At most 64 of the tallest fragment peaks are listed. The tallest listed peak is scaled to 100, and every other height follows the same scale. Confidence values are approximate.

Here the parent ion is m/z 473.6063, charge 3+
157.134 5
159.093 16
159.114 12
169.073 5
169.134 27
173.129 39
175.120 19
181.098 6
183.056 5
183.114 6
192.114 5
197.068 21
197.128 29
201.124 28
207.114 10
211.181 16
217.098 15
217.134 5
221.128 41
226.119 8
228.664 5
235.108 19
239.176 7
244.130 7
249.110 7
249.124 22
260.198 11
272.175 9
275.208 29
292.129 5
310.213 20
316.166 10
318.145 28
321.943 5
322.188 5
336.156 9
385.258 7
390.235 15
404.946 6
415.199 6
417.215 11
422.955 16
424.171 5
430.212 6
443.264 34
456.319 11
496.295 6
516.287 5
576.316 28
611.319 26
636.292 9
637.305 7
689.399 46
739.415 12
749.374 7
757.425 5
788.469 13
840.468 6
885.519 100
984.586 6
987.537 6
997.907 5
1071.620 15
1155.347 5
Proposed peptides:
- VTFSVPVLWDKK [99%]
Modified residues: none
Mass error: +0.1 ppm
Cleavages seen: 9 of 11
Neutral mass: 1417.797 Da
Assignments:
157.134 5 unknown
159.093 16 Imm-W
159.114 12 unknown
169.073 5 unknown
169.134 27 internal VP-CO
173.129 39 a2
175.120 19 unknown
181.098 6 unknown
183.056 5 unknown
183.114 6 b2-H2O
192.114 5 unknown
197.068 21 unknown
197.128 29 internal VP
201.124 28 b2
207.114 10 internal FS-CO
211.181 16 unknown
217.098 15 internal FS-H2O
217.134 5 unknown
221.128 41 internal TF-CO
226.119 8 unknown
228.664 5 unknown
235.108 19 internal FS
239.176 7 unknown
244.130 7 internal DK
249.110 7 unknown
249.124 22 internal TF
260.198 11 unknown
272.175 9 unknown
275.208 29 y2
292.129 5 unknown
310.213 20 internal PVL
316.166 10 unknown
318.145 28 internal TFS-H2O
321.943 5 unknown
322.188 5 unknown
336.156 9 internal TFS
385.258 7 unknown
390.235 15 y3
404.946 6 unknown
415.199 6 internal LWD
417.215 11 b4-H2O
422.955 16 unknown
424.171 5 unknown
430.212 6 internal WDK
443.264 34 y7++
456.319 11 unknown
496.295 6 internal PVLW
516.287 5 b5-H2O
576.316 28 y4
611.319 26 internal PVLWD
636.292 9 unknown
637.305 7 unknown
689.399 46 y5
739.415 12 internal PVLWDK
749.374 7 unknown
757.425 5 unknown
788.469 13 y6
840.468 6 unknown
885.519 100 y7
984.586 6 y8
987.537 6 unknown
997.907 5 unknown
1071.620 15 y9
1155.347 5 unknown

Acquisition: Organism(s): Chlamydomonas reinhardtii. Proteins were subjected to digestion with trypsin. Instrument of acquisition: Orbitrap Exploris 480.